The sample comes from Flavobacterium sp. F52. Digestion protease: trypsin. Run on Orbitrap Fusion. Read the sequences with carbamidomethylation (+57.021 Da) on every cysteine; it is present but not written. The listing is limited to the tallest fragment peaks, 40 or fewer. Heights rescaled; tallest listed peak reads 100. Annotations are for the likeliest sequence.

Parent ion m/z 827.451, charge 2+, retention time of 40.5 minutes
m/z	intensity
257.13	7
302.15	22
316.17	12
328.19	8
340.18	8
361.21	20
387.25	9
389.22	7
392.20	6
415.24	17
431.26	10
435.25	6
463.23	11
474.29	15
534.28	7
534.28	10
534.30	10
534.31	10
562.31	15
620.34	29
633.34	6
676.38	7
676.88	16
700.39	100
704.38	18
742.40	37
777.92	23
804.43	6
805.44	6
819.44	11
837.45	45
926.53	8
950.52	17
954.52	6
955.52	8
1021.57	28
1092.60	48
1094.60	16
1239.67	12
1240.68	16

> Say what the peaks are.
700.39 [y6]; 1092.60 [y10]; 837.45 [y7]; 742.40 [y13(2+)]; 620.34 [y11(2+)]; 1021.57 [y9]; 777.92 [y14(2+)]; 302.15 [b3]; 361.21 [y3]; 704.38 [b7]; 950.52 [y8]; 415.24 [b4]; 1240.68 [y11 M+1]; 676.88 [y12(2+)]; 474.29 [y4]; 562.31 [b5]; 1239.67 [y11]; 463.23 [int AMLF]; 819.44 [y7-H2O]; 534.31 [a5]; 340.18 [int PEI]; 926.53 [a9]; 633.34 [b6]; 954.52 [b9]; 392.20 [int MLF]

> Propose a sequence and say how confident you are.
VAMLFAALHPEIVDK (0.99)

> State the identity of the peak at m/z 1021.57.
It is y9 at m/z 1021.57: the last 9 residues (ALHPEIVDK), charge 1+.

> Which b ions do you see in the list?
b3, b4, b5, b6, b7 and b9.

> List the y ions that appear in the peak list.
y3, y4, y6, y7, y8, y9, y10, y11, y12, y13 and y14.

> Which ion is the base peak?
Ion y6 is the peak at m/z 700.39: the last 6 residues (PEIVDK), charge 1+.